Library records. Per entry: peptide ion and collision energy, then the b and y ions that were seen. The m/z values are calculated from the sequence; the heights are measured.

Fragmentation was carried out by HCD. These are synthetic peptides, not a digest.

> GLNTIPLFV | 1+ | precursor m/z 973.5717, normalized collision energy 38
171.113|49 = b2
265.155|100 = y2
285.156|47 = b3
378.239|9 = y3
386.203|54 = b4
475.292|24 = y4

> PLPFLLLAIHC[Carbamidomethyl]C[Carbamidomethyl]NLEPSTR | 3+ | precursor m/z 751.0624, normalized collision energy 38
175.119|15 = y1
211.144|41 = b2
276.167|3 = y2
308.197|3 = b3
363.199|3 = y3
455.265|4 = b4
460.251|100 = y4
568.349|2 = b5
568.745|3 = y9^2
589.294|16 = y5
637.274|45 = y10^2
693.816|9 = y11^2
702.378|11 = y6
729.335|13 = y12^2
785.877|17 = y13^2
816.421|9 = y7
842.419|18 = y14^2
898.961|13 = y15^2
972.495|10 = y16^2
976.452|23 = y8
1021.022|7 = y17^2
1136.482|48 = y9
1273.541|54 = y10
1386.625|21 = y11
1457.662|25 = y12
1570.746|11 = y13
1683.831|3 = y14

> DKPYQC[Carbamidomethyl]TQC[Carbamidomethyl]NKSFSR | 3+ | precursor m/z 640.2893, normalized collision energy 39
175.119|59 = y1
262.151|26 = y2
409.219|27 = y3
496.251|100 = y4
564.267|11 = y9^2
624.346|37 = y5
644.282|23 = y10^2
738.389|48 = y6
789.843|16 = y12^2
838.369|12 = y13^2
898.420|67 = y7
1026.479|27 = y8
1127.526|38 = y9
1287.557|42 = y10
1415.615|15 = y11

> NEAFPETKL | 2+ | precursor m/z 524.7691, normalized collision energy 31
132.102|3 = y1
244.093|69 = b2
260.197|14 = y2
294.174|11 = y5^2
315.130|49 = b3
361.245|25 = y3
367.708|3 = y6^2
462.198|3 = b4
490.287|6 = y4
587.340|100 = y5
734.408|33 = y6
805.445|30 = y7
934.488|3 = y8

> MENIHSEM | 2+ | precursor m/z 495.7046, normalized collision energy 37
150.058|92 = y1
261.090|49 = b2
313.142|2 = b5^2
366.133|5 = y3
375.133|24 = b3
488.217|4 = b4
503.192|100 = y4
616.276|9 = y5
625.276|5 = b5
712.308|10 = b6
730.319|16 = y6
841.351|15 = b7
859.361|17 = y7